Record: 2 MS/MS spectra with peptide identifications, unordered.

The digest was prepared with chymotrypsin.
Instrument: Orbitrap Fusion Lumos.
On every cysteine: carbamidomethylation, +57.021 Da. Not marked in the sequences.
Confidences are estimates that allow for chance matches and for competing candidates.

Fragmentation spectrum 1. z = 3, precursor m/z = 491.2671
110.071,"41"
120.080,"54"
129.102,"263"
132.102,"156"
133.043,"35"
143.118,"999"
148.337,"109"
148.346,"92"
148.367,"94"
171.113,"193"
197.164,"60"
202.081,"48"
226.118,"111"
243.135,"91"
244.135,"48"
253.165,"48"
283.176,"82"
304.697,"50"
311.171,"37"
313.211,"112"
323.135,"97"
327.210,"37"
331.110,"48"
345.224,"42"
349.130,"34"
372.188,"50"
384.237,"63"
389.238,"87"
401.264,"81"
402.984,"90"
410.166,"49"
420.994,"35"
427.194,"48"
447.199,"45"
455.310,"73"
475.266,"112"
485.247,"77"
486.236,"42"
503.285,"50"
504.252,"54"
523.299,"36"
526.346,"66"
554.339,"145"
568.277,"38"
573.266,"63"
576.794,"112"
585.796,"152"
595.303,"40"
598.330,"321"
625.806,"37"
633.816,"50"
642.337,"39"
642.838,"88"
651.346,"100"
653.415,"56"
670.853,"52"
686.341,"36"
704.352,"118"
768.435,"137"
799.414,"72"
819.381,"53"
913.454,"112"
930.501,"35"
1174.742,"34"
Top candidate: GIIRNVDSNNKEL (0.99)
Ion assignments: 132.10 -> y1 | 143.12 -> a2 | 171.11 -> b2 | 202.08 -> SN internal | 243.14 -> y2-H2O | 327.21 -> b6²⁺ | 372.19 -> NKE internal | 384.24 -> IRN internal | 389.24 -> y3 | 485.25 -> RNVD internal | 503.29 -> y4 | 526.35 -> a5 | 554.34 -> b5 | 585.80 -> y10-H2O²⁺ | 642.34 -> y11-H2O²⁺ | 642.84 -> y11-NH3²⁺ | 651.35 -> y11²⁺ | 653.42 -> b6 | 670.85 -> b12²⁺ | 686.34 -> y6-H2O | 704.35 -> y6 | 768.44 -> b7 | 819.38 -> y7

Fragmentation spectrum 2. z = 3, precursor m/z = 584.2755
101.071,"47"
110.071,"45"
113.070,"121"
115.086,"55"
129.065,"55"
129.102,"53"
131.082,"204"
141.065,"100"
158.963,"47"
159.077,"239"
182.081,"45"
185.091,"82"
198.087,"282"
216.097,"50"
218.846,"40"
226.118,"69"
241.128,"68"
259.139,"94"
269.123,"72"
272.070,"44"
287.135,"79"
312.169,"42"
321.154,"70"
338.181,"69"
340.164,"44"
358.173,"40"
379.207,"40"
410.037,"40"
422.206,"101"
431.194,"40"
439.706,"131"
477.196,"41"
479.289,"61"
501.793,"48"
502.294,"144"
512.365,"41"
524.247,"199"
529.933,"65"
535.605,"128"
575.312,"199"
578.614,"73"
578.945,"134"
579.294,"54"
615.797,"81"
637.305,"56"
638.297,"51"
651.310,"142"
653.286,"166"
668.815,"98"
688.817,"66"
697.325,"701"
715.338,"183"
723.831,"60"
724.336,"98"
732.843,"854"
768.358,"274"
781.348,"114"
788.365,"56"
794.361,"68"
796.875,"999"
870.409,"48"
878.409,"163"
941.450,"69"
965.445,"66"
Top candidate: GTGAAGNRTSPQEGERY (0.99)
Ion assignments: 101.07 -> imm(Q) | 129.07 -> GA internal | 131.08 -> a2 | 141.07 -> b2-H2O | 159.08 -> b2 | 182.08 -> y1 | 185.09 -> SP internal | 198.09 -> b3-H2O | 216.10 -> b3 | 226.12 -> PQ internal | 259.14 -> a4 | 269.12 -> b4-H2O | 287.14 -> b4 | 321.15 -> y2-NH3 | 338.18 -> y2 | 340.16 -> b5-H2O | 358.17 -> b5 | 431.19 -> y7-NH3²⁺ | 439.71 -> y7²⁺ | 524.25 -> y4 | 653.29 -> y5 | 668.82 -> y11²⁺ | 688.82 -> y12-NH3²⁺ | 697.33 -> y12²⁺ | 723.83 -> y13-H2O²⁺ | 724.34 -> y13-NH3²⁺ | 732.84 -> y13²⁺ | 768.36 -> y14²⁺ | 781.35 -> y6 | 788.37 -> y15-NH3²⁺ | 796.88 -> y15²⁺ | 878.41 -> y7 | 965.45 -> y8